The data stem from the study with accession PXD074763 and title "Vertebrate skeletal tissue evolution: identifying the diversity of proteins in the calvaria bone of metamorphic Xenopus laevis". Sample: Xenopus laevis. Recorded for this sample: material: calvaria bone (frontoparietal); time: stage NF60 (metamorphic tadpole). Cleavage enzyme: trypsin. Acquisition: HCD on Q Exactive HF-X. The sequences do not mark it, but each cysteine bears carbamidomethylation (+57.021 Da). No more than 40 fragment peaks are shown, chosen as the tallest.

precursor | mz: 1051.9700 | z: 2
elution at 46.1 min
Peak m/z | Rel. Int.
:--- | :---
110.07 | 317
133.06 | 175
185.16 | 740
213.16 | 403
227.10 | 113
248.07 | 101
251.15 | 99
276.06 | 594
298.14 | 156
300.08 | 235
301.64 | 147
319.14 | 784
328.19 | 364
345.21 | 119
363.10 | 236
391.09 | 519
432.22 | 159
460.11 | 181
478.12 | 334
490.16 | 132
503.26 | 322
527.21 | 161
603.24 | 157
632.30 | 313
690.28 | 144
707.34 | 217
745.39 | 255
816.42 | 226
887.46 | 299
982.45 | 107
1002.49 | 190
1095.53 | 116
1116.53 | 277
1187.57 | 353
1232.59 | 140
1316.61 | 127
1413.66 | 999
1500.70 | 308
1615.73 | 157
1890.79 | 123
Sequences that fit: {"IVDCDSPEANDAALEALHY": 0.99}
Mods: only the fixed ones
Molecular formula: C89H135N23O34S
Monoisotopic mass: 2101.9262 Da
Share of listed intensity explained: 89%
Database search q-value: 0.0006
Cleavage: one end was not made by the enzyme
Residues the ladder does not order: I1-V2, H18-Y19
Labelled peaks: {"1413.66": "y13", "319.14": "y2", "185.16": "a2", "276.06": "internal-DC", "391.09": "internal-DCD", "213.16": "b2", "328.19": "b3", "1187.57": "y11", "478.12": "internal-DCDS", "503.26": "y4", "110.07": "imm. H", "632.30": "y5", "1500.70": "y14", "887.46": "y8", "1116.53": "y10", "745.39": "y6", "363.10": "internal-CDS", "816.42": "y7", "707.34": "y13²⁺", "1002.49": "y9", "527.21": "internal-PEAND", "432.22": "y3", "1615.73": "y15", "603.24": "b5", "298.14": "internal-PEA", "690.28": "b6", "490.16": "internal-VDCD", "1316.61": "y12", "1890.79": "y17", "227.10": "internal-PE", "248.07": "internal-DC-CO", "251.15": "internal-LH"}